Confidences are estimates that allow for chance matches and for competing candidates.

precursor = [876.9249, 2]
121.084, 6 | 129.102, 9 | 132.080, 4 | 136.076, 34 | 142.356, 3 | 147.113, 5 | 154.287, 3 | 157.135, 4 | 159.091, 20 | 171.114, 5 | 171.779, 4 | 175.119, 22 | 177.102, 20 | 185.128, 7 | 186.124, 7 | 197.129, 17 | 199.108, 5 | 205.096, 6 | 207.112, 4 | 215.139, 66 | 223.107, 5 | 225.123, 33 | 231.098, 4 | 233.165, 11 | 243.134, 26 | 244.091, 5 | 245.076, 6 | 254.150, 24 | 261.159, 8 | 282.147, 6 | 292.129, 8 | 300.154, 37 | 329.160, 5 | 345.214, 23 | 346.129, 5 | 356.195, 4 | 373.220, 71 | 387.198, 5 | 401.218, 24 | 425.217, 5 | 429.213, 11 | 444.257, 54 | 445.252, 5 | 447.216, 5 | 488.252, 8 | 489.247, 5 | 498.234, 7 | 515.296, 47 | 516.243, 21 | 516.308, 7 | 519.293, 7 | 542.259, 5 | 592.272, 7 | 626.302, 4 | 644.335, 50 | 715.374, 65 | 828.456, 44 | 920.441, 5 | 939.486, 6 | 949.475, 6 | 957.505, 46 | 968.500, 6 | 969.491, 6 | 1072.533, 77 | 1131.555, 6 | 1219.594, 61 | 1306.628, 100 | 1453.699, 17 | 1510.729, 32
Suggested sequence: ELGFSFDELAEAAPTR 0.99
Modified residues: none
Mass error: -0.8 ppm
Intensity explained: 74%
Bonds covered: 13 of 15
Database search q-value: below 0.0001
From protein: Histone family protein nucleoid-structuring protein H-NS (Pden_1545, A1B2A1)
Protein positions: 46-61
Taxon: Paracoccus denitrificans
Neutral mass: 1751.835 Da
Peak labels: y12 = 1306.63 | y10 = 1072.53 | y3 = 373.22 | a2 = 215.14 | y7 = 715.37 | y11 = 1219.59 | y4 = 444.26 | y6 = 644.34 | y5 = 515.30 | y9 = 957.51 | y8 = 828.46 | b3 = 300.15 | b2-H2O = 225.12 | y14 = 1510.73 | b2 = 243.13 | y1 = 175.12 | b5-H2O = 516.24 | GF-CO internal = 177.10 | y13 = 1453.70 | b4-H2O = 429.21 | GFS internal = 292.13 | LA internal = 185.13 | GF internal = 205.10 | b3-H2O = 282.15 | DE internal = 245.08 | y9-H2O = 939.49 | LG internal = 171.11 | PT internal = 199.11 | LA-CO internal = 157.14 | y3-NH3 = 356.20

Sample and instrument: Biological source: Paracoccus denitrificans SD1. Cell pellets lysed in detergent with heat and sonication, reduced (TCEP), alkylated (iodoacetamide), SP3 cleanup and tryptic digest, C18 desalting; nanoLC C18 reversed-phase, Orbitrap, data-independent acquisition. Proteolysis was carried out with trypsin. The instrument in this experiment was Orbitrap Exploris 480; ions were fragmented by HCD.